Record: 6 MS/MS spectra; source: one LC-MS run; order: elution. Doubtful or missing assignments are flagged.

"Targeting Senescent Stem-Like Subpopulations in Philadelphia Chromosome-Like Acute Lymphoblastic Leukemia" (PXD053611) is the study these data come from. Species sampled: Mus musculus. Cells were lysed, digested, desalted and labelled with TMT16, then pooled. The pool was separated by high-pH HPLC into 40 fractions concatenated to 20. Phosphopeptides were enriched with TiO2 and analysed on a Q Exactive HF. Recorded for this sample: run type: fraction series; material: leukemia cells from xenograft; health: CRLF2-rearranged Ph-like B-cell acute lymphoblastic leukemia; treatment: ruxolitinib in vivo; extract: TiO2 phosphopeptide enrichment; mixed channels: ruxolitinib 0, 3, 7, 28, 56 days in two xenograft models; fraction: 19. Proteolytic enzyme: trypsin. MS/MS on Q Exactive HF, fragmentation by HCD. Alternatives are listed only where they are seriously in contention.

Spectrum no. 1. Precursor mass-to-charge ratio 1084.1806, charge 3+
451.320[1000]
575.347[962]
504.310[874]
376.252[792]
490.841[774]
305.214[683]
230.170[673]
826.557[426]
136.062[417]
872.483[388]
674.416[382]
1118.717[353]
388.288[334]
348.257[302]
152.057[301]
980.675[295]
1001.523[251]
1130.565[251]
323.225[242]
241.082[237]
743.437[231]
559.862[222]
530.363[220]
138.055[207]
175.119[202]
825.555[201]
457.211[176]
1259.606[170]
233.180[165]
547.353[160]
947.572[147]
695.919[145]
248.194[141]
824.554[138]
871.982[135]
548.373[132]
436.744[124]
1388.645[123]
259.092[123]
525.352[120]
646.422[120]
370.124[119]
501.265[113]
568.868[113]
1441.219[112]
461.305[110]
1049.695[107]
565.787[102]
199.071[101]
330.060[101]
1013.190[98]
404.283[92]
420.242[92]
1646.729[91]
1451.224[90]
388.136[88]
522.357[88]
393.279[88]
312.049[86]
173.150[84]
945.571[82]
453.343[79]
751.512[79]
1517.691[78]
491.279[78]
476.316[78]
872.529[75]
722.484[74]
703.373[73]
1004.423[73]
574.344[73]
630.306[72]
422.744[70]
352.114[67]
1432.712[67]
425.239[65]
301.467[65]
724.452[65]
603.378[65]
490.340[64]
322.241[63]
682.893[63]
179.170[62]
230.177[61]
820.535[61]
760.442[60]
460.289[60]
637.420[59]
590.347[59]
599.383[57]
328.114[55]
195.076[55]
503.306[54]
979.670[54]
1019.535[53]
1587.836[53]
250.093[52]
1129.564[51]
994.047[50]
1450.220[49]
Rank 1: [TMTpro]-AQAVS[Phospho]EEEEEEEGQSSS[Phospho]PK[TMTpro]K[TMTpro], very strong, 98%
Precursor mass error: +1.6 ppm; Stretches of unproven order: S5-S16, P18-K19
Fragment ions: 451.32 is y1, 980.68 is y3, 490.84 is y3++, 574.34 is y4++, 376.25 is b1, 504.31 is b2, 575.35 is b3, 674.42 is b4, 1049.70 is y4-H3PO4, 525.35 is y4-H3PO4++, 568.87 is y5-H3PO4++, 743.44 is b5-H3PO4, 872.48 is b6-H3PO4, 1001.52 is b7-H3PO4, 1130.57 is b8-H3PO4, 1259.61 is b9-H3PO4, 1388.65 is b10-H3PO4, 1517.69 is b11-H3PO4, 1646.73 is b12-H3PO4, 348.26 is a1, 476.32 is a2, 547.35 is a3, 646.42 is a4, 241.08 is internal EE-H2O, 259.09 is internal EE, 370.12 is internal EEE-H2O, 388.14 is internal EEE, 530.36 is internal PK[TMTpro], 305.21 is intact tag

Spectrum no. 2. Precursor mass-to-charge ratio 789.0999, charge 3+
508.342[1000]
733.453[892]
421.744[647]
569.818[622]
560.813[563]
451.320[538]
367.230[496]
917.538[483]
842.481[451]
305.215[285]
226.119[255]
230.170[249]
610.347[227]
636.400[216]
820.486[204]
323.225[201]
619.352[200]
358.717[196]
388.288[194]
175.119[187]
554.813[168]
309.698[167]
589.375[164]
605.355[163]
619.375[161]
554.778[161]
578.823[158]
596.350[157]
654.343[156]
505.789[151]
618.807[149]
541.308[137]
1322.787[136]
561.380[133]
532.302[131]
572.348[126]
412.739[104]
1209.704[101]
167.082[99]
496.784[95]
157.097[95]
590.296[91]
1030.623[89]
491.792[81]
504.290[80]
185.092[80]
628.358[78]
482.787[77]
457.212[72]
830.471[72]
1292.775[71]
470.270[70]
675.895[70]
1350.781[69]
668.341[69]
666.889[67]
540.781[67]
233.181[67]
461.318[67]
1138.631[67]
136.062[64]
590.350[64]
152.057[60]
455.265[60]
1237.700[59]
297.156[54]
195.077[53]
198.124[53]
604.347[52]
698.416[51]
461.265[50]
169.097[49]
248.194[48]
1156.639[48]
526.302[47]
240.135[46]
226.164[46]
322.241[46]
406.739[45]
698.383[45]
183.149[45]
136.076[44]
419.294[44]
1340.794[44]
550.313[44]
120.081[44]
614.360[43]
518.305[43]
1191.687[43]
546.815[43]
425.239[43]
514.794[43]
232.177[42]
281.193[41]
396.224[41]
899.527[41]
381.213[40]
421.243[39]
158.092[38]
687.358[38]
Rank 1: [TMTpro]-RGAPSS[Phospho]PAAGVLPSPQGK[TMTpro], strong, 90%; alternatively [TMTpro]-RGAPS[Phospho]SPAAGVLPSPQGK[TMTpro], very weak, 10%
Too few site-determining ions to place the modification firmly.
Precursor mass error: -1.4 ppm; Stretches of unproven order: G2-A3, P4-A8
Fragment ions, taking the likeliest candidate: 451.32 is y1, 226.16 is y1++, 508.34 is y2, 636.40 is y3, 733.45 is y4, 367.23 is y4++, 820.49 is y5, 917.54 is y6, 1030.62 is y7, 461.32 is b1, 589.38 is b3, 554.78 is b8++, 590.30 is b9++, 618.81 is b10++, 668.34 is b11++, 619.38 is y3-NH3, 358.72 is y4-NH3++, 899.53 is y6-H2O, 572.35 is b3-NH3, 842.48 is b6-H3PO4, 421.74 is b6-H3PO4++, 470.27 is b7-H3PO4++, 505.79 is b8-H3PO4++, 541.31 is b9-H3PO4++, 1138.63 is b10-H3PO4, 569.82 is b10-H3PO4++, 1237.70 is b11-H3PO4, 619.35 is b11-H3PO4++, 1350.78 is b12-H3PO4, 675.90 is b12-H3PO4++, 561.38 is a3, 157.10 is internal GV, 167.08 is internal PS-H2O, 169.10 is internal AP, 185.09 is internal PS, 198.12 is internal PQ-CO, 226.12 is internal PQ, 240.14 is internal PAA, 297.16 is internal PAAG, 396.22 is internal PAAGV, 305.22 is intact tag

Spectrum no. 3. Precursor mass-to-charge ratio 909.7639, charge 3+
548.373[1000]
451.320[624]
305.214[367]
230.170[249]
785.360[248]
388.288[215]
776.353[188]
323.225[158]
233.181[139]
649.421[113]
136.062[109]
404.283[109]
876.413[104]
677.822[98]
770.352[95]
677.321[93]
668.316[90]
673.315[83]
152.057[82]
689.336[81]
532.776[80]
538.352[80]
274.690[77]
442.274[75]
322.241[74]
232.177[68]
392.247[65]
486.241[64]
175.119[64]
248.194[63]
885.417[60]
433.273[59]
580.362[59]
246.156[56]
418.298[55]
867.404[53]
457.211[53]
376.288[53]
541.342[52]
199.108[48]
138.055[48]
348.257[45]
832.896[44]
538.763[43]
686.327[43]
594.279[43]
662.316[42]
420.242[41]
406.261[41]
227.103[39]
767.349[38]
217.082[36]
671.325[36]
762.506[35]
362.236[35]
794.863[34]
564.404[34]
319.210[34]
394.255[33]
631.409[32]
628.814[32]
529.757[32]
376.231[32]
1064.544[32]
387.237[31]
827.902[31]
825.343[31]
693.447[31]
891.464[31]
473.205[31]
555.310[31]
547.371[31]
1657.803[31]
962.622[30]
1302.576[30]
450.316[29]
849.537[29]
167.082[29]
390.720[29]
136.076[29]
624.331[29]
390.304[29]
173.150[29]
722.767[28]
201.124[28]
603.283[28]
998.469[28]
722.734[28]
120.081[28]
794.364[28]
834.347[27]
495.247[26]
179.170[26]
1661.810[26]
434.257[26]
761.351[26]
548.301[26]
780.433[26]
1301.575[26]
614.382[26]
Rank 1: [TMTpro]-SYS[Phospho]RQSSSSDT[Phospho]DLSLTPK[TMTpro], moderate, 80%; alternatively [TMTpro]-SYSRQSSSS[Phospho]DT[Phospho]DLSLTPK[TMTpro], very weak, 5%
Too few site-determining ions to place the modification firmly.
Fragment ions, taking the likeliest candidate: 451.32 is y1, 548.37 is y2, 274.69 is y2++, 649.42 is y3, 762.51 is y4, 849.54 is y5, 962.62 is y6, 392.25 is b1, 555.31 is b2, 631.41 is y3-H2O, 624.33 is b3-H3PO4, 780.43 is b4-H3PO4, 390.72 is b4-H3PO4++, 628.81 is b9-H3PO4++, 686.33 is b10-H3PO4++, 834.35 is b12-H3PO4++, 136.08 is immonium Y, 305.21 is intact tag

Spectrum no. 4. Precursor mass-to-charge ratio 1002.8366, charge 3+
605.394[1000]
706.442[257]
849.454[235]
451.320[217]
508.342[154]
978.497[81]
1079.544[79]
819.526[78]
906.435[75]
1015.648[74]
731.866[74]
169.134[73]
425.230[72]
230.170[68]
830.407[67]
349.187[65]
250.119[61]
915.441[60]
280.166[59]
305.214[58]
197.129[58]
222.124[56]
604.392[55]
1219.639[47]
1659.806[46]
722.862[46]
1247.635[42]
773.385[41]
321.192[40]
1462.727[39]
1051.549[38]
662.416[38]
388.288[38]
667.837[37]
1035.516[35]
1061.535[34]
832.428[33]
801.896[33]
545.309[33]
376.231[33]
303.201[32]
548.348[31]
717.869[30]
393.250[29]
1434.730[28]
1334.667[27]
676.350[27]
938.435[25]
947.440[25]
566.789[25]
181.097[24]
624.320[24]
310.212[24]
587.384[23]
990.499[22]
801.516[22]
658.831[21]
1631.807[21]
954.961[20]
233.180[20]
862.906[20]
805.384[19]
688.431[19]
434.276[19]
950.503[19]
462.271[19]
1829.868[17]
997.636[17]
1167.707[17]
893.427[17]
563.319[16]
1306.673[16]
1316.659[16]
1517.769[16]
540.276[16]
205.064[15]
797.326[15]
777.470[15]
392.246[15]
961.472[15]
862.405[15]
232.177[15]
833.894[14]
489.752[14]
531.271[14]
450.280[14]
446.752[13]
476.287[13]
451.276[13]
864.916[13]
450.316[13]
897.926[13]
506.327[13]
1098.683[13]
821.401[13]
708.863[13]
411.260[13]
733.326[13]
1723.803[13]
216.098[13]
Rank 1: [TMTpro]-SRWDETPASQM[Oxidation]GGST[Phospho]PVLTPGK[TMTpro], strong, 85%; alternatively [TMTpro]-SRWDETPASQM[Oxidation]GGS[Phospho]TPVLTPGK[TMTpro], very weak, 10%
Too few site-determining ions to place the modification firmly.
Precursor mass error: +2.2 ppm; Stretches of unproven order: W3-D4, P7-A8, S14-T15, P16-V17
Fragment ions, taking the likeliest candidate: 451.32 is y1, 508.34 is y2, 605.39 is y3, 303.20 is y3++, 706.44 is y4, 819.53 is y5, 1015.65 is y7, 392.25 is b1, 548.35 is b2, 849.45 is b4, 425.23 is b4++, 978.50 is b5, 489.75 is b5++, 1079.54 is b6, 540.28 is b6++, 1247.64 is b8, 624.32 is b8++, 1334.67 is b9, 667.84 is b9++, 1462.73 is b10, 731.87 is b10++, 805.38 is b11++, 833.89 is b12++, 1723.80 is b13, 862.41 is b13++, 587.38 is y3-H2O, 688.43 is y4-H2O, 801.52 is y5-H2O, 997.64 is y7-H2O, 1098.68 is y8-H3PO4, 832.43 is b4-NH3, 961.47 is b5-NH3, 1061.54 is b6-H2O, 531.27 is b6-H2O++, 1316.66 is b9-H2O, 658.83 is b9-H2O++, 722.86 is b10-H2O++, 1659.81 is b13-CH4SO, 947.44 is b15-H3PO4++, 950.50 is a5, 1051.55 is a6, 1219.64 is a8, 1306.67 is a9, 1434.73 is a10, 169.13 is internal PV-CO, 197.13 is internal PV, 205.06 is internal M[Oxidation]G, 216.10 is internal SQ, 310.21 is internal PVL, 411.26 is internal PVLT, 305.21 is intact tag, 862.91 is b13++ iso1

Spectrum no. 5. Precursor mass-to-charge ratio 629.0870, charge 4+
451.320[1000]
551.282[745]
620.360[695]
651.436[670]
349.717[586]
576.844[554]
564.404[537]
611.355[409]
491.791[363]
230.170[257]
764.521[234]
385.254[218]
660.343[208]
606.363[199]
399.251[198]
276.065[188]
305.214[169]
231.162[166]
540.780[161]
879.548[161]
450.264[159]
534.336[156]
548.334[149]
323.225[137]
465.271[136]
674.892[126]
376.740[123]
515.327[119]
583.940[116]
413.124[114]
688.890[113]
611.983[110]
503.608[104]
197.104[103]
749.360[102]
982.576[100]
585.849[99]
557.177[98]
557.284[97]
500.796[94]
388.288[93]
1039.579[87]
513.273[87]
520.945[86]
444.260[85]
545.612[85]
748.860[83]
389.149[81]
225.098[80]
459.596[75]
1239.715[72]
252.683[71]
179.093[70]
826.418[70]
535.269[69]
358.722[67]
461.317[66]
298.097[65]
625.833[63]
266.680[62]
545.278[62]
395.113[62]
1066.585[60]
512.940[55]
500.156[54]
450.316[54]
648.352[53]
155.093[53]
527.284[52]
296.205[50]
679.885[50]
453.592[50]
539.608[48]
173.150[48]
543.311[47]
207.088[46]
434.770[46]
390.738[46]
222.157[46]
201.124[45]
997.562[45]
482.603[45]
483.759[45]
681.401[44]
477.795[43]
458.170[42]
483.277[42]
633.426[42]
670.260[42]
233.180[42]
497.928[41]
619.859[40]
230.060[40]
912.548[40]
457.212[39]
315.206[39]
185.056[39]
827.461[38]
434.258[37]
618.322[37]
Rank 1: [TMTpro]-RAPS[Phospho]VANIGSHC[Carbamidomethyl]DLSLK[TMTpro], very strong, 99%
Precursor mass error: +2.8 ppm; Stretches of unproven order: S4-A6, I8-G9, S10-H11
Fragment ions: 451.32 is y1, 564.40 is y2, 651.44 is y3, 764.52 is y4, 879.55 is y5, 1039.58 is y6, 461.32 is b1, 231.16 is b1++, 266.68 is b2++, 315.21 is b3++, 483.76 is b6++, 540.78 is b7++, 625.83 is b9++, 583.94 is b13+++, 633.43 is y3-H2O, 515.33 is b2-NH3, 349.72 is b4-H3PO4++, 399.25 is b5-H3PO4++, 434.77 is b6-H3PO4++, 982.58 is b7-H3PO4, 491.79 is b7-H3PO4++, 548.33 is b8-H3PO4++, 576.84 is b9-H3PO4++, 1239.72 is b10-H3PO4, 620.36 is b10-H3PO4++, 660.34 is b10-H2O++, 688.89 is b11-H3PO4++, 826.42 is b13-H3PO4++, 197.10 is internal SH-CO, 201.12 is internal LS, 207.09 is internal SH-H2O, 225.10 is internal SH, 276.07 is internal C[Carbamidomethyl]D, 298.10 is internal HC[Carbamidomethyl], 389.15 is internal C[Carbamidomethyl]DL, 413.12 is internal HC[Carbamidomethyl]D, 500.16 is internal SHC[Carbamidomethyl]D, 305.21 is intact tag

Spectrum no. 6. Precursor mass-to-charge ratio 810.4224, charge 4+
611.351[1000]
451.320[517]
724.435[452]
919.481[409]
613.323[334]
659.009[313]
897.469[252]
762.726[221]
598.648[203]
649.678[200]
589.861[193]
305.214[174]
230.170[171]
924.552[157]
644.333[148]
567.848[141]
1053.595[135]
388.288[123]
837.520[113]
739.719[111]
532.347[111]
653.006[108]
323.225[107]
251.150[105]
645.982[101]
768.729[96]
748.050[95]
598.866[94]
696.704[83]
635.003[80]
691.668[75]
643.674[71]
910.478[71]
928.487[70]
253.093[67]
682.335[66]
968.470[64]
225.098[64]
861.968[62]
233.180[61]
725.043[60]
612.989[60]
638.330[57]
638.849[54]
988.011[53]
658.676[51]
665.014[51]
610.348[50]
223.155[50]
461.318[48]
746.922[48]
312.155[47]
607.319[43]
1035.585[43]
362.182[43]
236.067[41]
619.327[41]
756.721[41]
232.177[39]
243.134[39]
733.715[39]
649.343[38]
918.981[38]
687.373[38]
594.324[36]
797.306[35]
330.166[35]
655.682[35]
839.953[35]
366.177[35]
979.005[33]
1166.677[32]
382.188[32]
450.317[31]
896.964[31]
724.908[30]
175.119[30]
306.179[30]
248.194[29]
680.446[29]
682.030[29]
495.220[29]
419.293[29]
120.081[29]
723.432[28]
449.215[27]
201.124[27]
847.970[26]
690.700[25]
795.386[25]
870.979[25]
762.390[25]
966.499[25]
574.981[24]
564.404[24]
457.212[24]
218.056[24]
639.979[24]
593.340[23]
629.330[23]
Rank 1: [TMTpro]-RK[TMTpro]TS[Phospho]DANETEDHLESLIC[Carbamidomethyl]K[TMTpro], moderate, 70%; alternatively [TMTpro]-RK[TMTpro]T[Phospho]SDANETEDHLESLIC[Carbamidomethyl]K[TMTpro], very weak, 30%
Too few site-determining ions to place the modification firmly.
Fragment ions, taking the likeliest candidate: 451.32 is y1, 611.35 is y2, 306.18 is y2++, 724.44 is y3, 837.52 is y4, 924.55 is y5, 1053.60 is y6, 1166.68 is y7, 461.32 is b1, 638.85 is b5++, 968.47 is b11++, 645.98 is b11+++, 691.67 is b12+++, 593.34 is y2-H2O, 594.32 is y2-NH3, 1035.59 is y6-H2O, 532.35 is b4-H3PO4++, 589.86 is b5-H3PO4++, 746.92 is b8-H3PO4++, 861.97 is b10-H3PO4++, 919.48 is b11-H3PO4++, 988.01 is b12-H3PO4++, 201.12 is internal SL, 223.16 is internal HL-CO, 225.10 is internal DH-CO, 243.13 is internal LE, 251.15 is internal HL, 253.09 is internal DH, 312.16 is internal LES-H2O, 330.17 is internal LES, 366.18 is internal DHL, 495.22 is internal EDHL, 305.21 is intact tag